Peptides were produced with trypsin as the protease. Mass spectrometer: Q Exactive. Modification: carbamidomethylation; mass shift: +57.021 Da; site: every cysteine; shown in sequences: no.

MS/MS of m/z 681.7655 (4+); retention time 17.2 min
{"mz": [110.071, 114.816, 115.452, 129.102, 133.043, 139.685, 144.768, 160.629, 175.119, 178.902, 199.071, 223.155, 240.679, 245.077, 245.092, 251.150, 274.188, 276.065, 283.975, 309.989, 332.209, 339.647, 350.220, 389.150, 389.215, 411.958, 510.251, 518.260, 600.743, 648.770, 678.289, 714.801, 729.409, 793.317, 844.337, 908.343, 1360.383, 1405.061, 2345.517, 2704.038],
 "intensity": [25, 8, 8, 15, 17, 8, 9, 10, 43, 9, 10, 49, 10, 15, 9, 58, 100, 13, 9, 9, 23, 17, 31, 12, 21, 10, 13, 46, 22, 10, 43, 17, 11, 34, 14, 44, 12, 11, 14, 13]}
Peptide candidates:
1) HLVCN[Deamidated]GDKDCLDGSDEDDCEDVR [probable]
Formula: C104H162N32O48S3
Precursor error: -1.9 ppm
Cleavages seen: 13 of 22
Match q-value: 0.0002
Explained peaks:
m/z 110.07: H immonium
m/z 133.04: C(cam) immonium
m/z 175.12: y(1)
m/z 223.16: a(2)
m/z 245.08: internal-DE
m/z 251.15: b(2)
m/z 274.19: y(2)
m/z 276.07: internal-CN[Deamidated]
m/z 332.21: b(3)-H2O
m/z 339.65: y(5)^2
m/z 350.22: b(3)
m/z 389.15: internal-DCL
m/z 389.22: y(3)
m/z 510.25: b(4)
m/z 518.26: y(4)
m/z 600.74: b(10)^2
m/z 648.77: b(11)-NH3^2
m/z 678.29: y(5)
m/z 714.80: b(12)^2
m/z 793.32: y(6)
m/z 844.34: b(15)^2
m/z 908.34: y(7)